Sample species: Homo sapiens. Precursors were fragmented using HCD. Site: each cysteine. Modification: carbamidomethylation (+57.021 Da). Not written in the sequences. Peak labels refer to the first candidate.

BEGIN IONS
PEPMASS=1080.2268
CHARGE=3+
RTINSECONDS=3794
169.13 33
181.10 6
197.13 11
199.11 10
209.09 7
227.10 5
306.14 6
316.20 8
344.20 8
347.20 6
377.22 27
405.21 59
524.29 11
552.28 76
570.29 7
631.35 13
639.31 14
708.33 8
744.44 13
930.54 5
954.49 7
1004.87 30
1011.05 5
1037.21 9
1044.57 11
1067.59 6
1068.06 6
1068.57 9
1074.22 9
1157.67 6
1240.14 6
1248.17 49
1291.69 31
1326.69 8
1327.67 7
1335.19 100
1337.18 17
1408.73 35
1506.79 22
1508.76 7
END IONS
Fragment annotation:
347.20: y3 +TAR
631.35: y6 +GQV
744.44: y7 +I
930.54: y9 +SV
1044.57: y10 +N
1157.67: y11 +L
954.49: y18^2+
1011.05: y19^2+ +L
1067.59: y20^2+ +L
1248.17: y23^2+ +PTY
1291.69: y24^2+ +S
1335.19: y25^2+ +S
1408.73: y26^2+ +F
1506.79: y28^2+ +PV
1004.87: y28^3+
1037.21: y29^3+ +P
227.10: b2 +EP
570.29: b5 +PVF
1326.69: y25-17^2+
209.09: b2-18
306.14: b3-18
405.21: b4-18
552.28: b5-18
639.31: b6-18
199.11: a2
1074.22: parent-18^3+
169.13: PV-28 internal
197.13: PV internal
344.20: PVF internal
Potential peptides:
1. EPPVFSSPTYLLEVHENAALNSVIGQVTAR (prob. 0.90)
Modifications: none
Calculated monoisotopic mass: 3237.6670 Da
Precursor mass error: -2.6 ppm
Share of listed intensity explained: 84%
Protein match: Cadherin-8 (CDH8, P55286)
Protein positions: 387-416
Organism: Homo sapiens